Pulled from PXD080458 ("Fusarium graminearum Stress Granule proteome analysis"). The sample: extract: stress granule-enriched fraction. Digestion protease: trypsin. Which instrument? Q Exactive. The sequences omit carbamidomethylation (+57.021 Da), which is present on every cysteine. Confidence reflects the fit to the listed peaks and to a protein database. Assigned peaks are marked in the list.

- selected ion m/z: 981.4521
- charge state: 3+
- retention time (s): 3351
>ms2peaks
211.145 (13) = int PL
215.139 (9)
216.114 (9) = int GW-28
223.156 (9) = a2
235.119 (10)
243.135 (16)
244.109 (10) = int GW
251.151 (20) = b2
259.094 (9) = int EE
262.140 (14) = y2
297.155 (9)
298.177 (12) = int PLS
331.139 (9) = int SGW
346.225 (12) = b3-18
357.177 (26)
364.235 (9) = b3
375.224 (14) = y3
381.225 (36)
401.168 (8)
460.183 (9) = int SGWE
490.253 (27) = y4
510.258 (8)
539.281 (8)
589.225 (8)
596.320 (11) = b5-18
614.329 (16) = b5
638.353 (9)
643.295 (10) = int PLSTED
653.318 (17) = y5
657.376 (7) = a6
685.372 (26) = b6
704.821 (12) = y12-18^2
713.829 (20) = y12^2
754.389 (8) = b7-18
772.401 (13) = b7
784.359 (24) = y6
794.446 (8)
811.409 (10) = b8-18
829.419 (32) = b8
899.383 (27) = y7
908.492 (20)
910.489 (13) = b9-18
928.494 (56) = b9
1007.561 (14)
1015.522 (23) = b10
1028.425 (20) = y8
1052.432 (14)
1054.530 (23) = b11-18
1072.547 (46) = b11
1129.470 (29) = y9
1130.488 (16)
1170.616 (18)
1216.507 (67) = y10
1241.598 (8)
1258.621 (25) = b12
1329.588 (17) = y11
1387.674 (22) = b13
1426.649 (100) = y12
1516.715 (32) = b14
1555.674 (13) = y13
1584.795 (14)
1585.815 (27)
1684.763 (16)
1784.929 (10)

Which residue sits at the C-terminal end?
Lysine, symbol K.

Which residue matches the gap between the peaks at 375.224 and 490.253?
Between the peaks lies a gap of 115.029, matching aspartate (D), for which the residue mass is 115.027.

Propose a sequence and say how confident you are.
HLLSYASGVSGWEEPLSTEDMYDLDK
Estimated probability: 0.99
Further peaks fit a co-eluting peptide: LENVTVLGDDVTVGDEIYVNGGSVLPHK (3+), giving 243.135: b2, 357.177: b3, 381.225: y3, 908.492: y9, 1007.561: y10, 1784.929: y17